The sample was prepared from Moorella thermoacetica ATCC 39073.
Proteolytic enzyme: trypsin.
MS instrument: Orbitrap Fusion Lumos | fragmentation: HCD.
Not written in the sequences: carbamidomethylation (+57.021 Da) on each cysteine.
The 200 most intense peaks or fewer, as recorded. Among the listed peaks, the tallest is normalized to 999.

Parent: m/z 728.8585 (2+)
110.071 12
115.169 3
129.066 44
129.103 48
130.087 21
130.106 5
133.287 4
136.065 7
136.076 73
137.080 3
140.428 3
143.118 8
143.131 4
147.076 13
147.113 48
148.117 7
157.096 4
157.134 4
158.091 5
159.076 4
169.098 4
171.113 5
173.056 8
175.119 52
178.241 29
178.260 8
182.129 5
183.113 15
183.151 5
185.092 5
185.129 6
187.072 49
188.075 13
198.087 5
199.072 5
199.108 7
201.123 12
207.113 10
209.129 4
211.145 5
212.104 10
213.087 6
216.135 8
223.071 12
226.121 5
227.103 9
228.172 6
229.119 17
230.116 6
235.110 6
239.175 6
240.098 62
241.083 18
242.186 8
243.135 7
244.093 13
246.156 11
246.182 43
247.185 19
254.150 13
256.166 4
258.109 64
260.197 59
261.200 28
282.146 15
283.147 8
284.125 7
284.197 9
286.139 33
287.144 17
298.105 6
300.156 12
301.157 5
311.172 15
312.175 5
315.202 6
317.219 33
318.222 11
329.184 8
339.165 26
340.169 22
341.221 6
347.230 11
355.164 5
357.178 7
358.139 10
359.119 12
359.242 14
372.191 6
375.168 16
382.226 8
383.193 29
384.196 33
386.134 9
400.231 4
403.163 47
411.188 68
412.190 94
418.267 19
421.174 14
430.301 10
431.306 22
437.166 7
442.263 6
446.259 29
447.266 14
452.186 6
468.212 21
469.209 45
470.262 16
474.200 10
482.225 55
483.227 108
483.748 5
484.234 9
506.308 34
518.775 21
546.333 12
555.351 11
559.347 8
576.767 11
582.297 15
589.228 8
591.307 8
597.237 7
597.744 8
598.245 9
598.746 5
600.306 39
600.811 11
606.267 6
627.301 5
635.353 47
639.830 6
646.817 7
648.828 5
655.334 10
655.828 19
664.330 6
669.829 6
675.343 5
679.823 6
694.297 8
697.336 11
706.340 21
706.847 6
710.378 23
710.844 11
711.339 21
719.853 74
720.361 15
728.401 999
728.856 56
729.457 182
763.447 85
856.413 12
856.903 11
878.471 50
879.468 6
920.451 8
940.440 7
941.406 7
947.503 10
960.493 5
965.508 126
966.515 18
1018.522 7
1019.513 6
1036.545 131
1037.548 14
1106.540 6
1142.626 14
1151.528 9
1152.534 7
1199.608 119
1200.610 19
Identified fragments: 1036.545 -> y9 | 965.508 -> y8 | 1199.608 -> y10 | 763.447 -> y6 | 719.853 -> p-H2O^2 | 136.076 -> imm(Y) | 258.109 -> b2 | 240.098 -> b2-H2O | 728.856 -> p^2 | 175.119 -> y1 | 878.471 -> y7 | 635.353 -> y5 | 403.163 -> b3-H2O | 600.306 -> y10^2 | 506.308 -> y4 | 518.775 -> y9^2 | 1200.610 -> y10 isotope | 655.828 -> y11-NH3^2 | 241.083 -> b2-NH3 | 966.515 -> y8 isotope | 720.361 -> p-H2O^2 isotope | 421.174 -> b3 | 1037.548 -> y9 isotope | 359.242 -> y3 | 600.811 -> y10^2 isotope | 246.156 -> y2 | 655.334 -> y11-H2O^2 | 207.113 -> YA-CO internal | 474.200 -> b4-H2O | 947.503 -> y8-H2O | 591.307 -> y10-H2O^2 | 382.226 -> y6^2 | 1018.522 -> y9-H2O | 437.166 -> YASD internal | 879.468 -> y7 isotope | 664.330 -> y11^2 | 235.110 -> YA internal | 185.129 -> LA internal | 230.116 -> a2 | 158.091 -> y1-NH3 | 159.076 -> AS internal | 157.134 -> LA-CO internal | 137.080 -> imm(Y) isotope
Proposed peptide: EQYASDKEFLAR [99%]
Molecular formula: C64H97N17O22
Calculated monoisotopic mass: 1455.6994 Da
Error: +2.1 ppm
Bond coverage: 11 of 11
Residues whose order the peaks leave open: none